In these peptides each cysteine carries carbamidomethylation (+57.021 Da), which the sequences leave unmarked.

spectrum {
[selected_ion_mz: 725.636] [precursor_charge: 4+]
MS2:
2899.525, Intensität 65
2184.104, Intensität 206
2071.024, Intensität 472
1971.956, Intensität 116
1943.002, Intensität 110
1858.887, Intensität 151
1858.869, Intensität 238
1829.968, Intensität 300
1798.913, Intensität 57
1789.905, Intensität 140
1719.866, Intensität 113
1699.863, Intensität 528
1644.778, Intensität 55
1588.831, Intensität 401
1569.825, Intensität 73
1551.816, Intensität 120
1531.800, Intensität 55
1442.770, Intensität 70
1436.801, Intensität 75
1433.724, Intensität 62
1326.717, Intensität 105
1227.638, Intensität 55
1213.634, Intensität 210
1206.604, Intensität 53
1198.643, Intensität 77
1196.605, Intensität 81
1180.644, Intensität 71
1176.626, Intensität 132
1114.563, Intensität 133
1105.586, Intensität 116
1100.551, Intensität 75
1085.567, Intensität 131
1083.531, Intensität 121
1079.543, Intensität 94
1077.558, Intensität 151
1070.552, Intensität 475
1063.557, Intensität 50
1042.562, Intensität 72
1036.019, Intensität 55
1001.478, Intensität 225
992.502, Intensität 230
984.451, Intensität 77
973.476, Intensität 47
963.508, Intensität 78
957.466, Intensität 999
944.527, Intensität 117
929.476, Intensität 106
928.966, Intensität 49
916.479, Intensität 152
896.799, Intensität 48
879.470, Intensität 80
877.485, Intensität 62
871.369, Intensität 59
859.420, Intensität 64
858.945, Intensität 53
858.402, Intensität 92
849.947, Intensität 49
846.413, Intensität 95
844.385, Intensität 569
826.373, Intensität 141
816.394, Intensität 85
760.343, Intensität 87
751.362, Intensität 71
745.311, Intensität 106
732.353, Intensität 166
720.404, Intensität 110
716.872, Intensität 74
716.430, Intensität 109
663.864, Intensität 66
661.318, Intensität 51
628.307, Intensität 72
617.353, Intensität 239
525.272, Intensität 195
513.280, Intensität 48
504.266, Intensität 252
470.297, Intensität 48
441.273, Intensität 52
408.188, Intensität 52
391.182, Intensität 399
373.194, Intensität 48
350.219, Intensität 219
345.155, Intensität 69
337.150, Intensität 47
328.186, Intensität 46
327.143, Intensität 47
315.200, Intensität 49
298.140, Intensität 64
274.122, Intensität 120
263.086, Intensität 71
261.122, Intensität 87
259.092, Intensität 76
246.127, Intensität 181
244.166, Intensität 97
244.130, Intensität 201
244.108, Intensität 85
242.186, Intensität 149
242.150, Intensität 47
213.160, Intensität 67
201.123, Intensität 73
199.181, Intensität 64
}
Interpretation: IVHYDSELLLQGVHDHVDIVLLKDE
Posterior probability: 0.99
Lower-ranked matches: none close
Chemical formula: C131H207N33O41
Calculated monoisotopic mass: 2898.5127 Da
Matched intensity: 53%
Stretches of unproven order: S6-E7, H14-D15, D24-E25
Interpreted peaks: 213.160 = b2, 242.150 = internal-LQ, 242.186 = internal-LK, 244.130 = internal-KD, 263.086 = y2, 328.186 = internal-VDI, 350.219 = b3, 391.182 = y3, 441.273 = internal-DIVL, 470.297 = internal-LLKD, 504.266 = y4, 513.280 = b4, 617.353 = y5, 628.307 = b5, 716.872 = y12++, 826.373 = b7-H2O, 844.385 = b7, 849.947 = y15-H2O++, 858.945 = y15++, 928.966 = b16++, 929.476 = y24+++, 944.527 = y8, 957.466 = b8, 963.508 = y17-NH3++, 1036.019 = b18++, 1070.552 = b9, 1180.644 = y10, 1198.643 = b21++, 1531.800 = y13, 1588.831 = y14, 1699.863 = y15-NH3, 1719.866 = b15, 1829.968 = y16, 2071.024 = b18, 2184.104 = b19, 2899.525 = p

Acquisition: The sample originates from Nematostella vectensis. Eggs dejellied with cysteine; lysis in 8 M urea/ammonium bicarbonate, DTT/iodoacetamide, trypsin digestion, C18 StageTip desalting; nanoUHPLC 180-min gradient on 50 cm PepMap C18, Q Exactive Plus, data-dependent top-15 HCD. Enzyme used for proteolysis: trypsin. Where isotope peaks gave a fragment's charge, it was converted to its singly charged m/z.